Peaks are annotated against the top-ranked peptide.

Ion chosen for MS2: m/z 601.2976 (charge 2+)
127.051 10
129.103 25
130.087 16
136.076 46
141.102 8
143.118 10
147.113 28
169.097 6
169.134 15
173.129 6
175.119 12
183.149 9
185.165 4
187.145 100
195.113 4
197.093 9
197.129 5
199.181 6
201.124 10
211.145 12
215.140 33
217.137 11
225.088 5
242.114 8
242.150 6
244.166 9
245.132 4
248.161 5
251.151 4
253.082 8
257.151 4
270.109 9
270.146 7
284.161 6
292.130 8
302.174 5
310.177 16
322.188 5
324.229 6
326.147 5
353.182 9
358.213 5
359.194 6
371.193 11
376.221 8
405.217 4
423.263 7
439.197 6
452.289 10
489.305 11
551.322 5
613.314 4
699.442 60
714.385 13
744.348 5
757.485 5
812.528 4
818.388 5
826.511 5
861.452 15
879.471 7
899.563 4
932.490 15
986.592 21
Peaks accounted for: 147.11 y1 +K; 310.18 y2 +Y; 423.26 y3 +L; 551.32 y4 +Q; 714.39 y5 +Y; 861.45 y6 +F; 932.49 y7 +A; 270.11 b2 +[Carbamidomethyl]-DP; 129.10 y1-H2O; 130.09 y1-NH3; 242.11 a2; 405.22 int. YQL; 439.20 int. FYQ; 136.08 imm(Y)
What it could be:
1) [Carbamidomethyl]-DPAFYQLYK (prob. 45%)
2) D[Carbamidomethyl]PAFYQLYK (prob. 25%)
Precursor neutral mass: 1200.581 Da

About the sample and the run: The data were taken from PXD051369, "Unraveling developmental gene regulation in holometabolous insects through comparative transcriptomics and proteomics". Sampled organism(s): Bombyx mori. Conditions of this sample: material: whole animal; time: pupa, day 3 post-pupation; stage: pupa. Digestion protease: trypsin. Precursors were fragmented using HCD; instrument: Orbitrap Exploris 480.